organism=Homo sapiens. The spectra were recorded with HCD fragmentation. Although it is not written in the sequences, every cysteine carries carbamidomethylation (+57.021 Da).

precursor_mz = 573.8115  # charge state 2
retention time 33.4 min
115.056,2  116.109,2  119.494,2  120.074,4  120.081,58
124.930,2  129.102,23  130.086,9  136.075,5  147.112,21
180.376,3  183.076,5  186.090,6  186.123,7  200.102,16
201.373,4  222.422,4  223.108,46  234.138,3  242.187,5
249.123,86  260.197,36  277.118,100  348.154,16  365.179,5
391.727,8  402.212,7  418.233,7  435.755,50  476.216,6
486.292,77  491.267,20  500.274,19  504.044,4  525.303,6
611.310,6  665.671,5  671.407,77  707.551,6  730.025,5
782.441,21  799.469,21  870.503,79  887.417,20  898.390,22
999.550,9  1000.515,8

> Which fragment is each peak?
147.11 -> y1, 260.20 -> y2, 486.29 -> y4, 671.41 -> y6, 799.47 -> y7, 870.50 -> y8, 435.76 -> y8++, 999.55 -> y9, 500.27 -> y9++, 277.12 -> b2, 348.15 -> b3, 476.22 -> b4, 887.42 -> b8, 1000.52 -> b9, 129.10 -> y1-H2O, 130.09 -> y1-NH3, 242.19 -> y2-H2O, 782.44 -> y7-NH3, 391.73 -> y7-NH3++, 491.27 -> y9-H2O++, 249.12 -> a2, 186.12 -> internal GK, 200.10 -> internal AQ, 120.08 -> F immonium

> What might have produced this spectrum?
FEAQGKPELK (prob. 99%)

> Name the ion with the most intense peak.
The ion b2 accounts for m/z 277.118: the first 2 residues (FE), charge 1+.

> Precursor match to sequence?
The deviation from the calculated m/z of 573.8113 is +0.3 ppm.

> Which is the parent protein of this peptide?
p53 and DNA damage-regulated protein 1 (PDRG1, Q9NUG6), residues 103 to 112.

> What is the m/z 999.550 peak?
The signal at m/z 999.550 corresponds to y9, namely the last 9 residues (EAQGKPELK), charge 1+.